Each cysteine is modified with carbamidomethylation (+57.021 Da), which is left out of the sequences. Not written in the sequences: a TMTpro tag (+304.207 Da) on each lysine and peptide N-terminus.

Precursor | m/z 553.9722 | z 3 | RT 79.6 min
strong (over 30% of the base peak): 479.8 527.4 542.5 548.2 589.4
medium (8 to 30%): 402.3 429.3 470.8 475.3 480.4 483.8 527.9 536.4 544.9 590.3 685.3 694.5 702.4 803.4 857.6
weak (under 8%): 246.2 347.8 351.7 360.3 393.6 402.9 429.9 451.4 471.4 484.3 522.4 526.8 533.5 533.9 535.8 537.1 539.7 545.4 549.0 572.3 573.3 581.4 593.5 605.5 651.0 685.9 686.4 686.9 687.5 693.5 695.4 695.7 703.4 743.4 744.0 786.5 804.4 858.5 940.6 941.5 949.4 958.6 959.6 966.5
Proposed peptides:
* IYLYTLNDNAR [99%]
Modified residues: only the fixed ones
Elemental formula: C69[13C]7H119N17[15N]2O22
Error: -0.3 ppm
Interpreted peaks:
y6++	351.7
y3	360.3
y7++	402.3
b4++	429.3
b5-H2O++	470.8
y4	475.3
b5++	479.8
y8++	483.8
b6-H2O++	527.4
b6++	536.4
prec-H2O+++	548.2
y5-NH3	572.3
y5-NH3 isotope	573.3
b2	581.4
y5	589.4
y5 isotope	590.3
b8++	651.0
b3	694.5
b3 isotope	695.4
y6	702.4
y6 isotope	703.4
b10++	743.4
y7-NH3	786.5
y7	803.4
y7 isotope	804.4
b4	857.6
b4 isotope	858.5
b5-H2O	940.6
b5-H2O isotope	941.5
b5	958.6
b5 isotope	959.6
y8	966.5

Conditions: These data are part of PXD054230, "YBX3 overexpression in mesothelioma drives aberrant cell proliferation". The sample was sourced from Homo sapiens. The sample: material: cultured cells; extract: OOPS interface (RNA-bound proteins); mixed conditions: mesothelioma patient-derived cell lines 7T, 8T, 13T and healthy primary control cells. Enzymatic digestion was performed using trypsin. Fragmentation by CID; spectra measured on Orbitrap Fusion Lumos. Fragment m/z values are accurate only to about 0.5.